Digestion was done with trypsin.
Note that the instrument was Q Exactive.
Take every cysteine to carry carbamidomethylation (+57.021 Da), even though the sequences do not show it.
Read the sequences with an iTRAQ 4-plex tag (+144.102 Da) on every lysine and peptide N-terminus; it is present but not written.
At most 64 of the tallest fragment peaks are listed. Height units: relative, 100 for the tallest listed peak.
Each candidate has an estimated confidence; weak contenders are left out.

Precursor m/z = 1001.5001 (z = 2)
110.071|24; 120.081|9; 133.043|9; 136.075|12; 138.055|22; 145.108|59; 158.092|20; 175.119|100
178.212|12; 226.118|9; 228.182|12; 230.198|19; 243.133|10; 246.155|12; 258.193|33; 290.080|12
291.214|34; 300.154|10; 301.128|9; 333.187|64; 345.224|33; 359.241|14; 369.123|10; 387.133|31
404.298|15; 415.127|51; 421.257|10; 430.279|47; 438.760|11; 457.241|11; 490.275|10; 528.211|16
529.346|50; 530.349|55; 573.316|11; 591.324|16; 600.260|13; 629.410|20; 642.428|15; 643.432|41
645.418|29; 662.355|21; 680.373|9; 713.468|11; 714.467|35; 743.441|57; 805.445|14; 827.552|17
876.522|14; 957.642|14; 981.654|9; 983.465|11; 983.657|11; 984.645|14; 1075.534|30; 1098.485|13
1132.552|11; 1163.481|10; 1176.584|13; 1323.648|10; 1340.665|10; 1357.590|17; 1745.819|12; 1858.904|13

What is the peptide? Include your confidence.
IKDCVFCELTDSAR
ID confidence: confident, 99%

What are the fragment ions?
175.119 (y_1 +R), 246.155 (y_2 +A), 333.187 (y_3 +S), 662.355 (y_6 +LTD), 1098.485 (y_9 +FCE), 1357.590 (y_11 +CV), 258.193 (b_1 +I), 645.418 (b_3 +KD), 805.445 (b_4 +C), 1340.665 (b_8), 158.092 (y_1-17), 1323.648 (b_8-17), 230.198 (a_1), 120.081 (Imm-F), 133.043 (Imm-C(cam)), 145.108 (whole tag)

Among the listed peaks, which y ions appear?
y1, y2, y3, y6, y9 and y11.

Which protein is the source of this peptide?
Sperm acrosome membrane-associated protein 4 (Spaca4, Q80ZQ0), residues 20 to 33.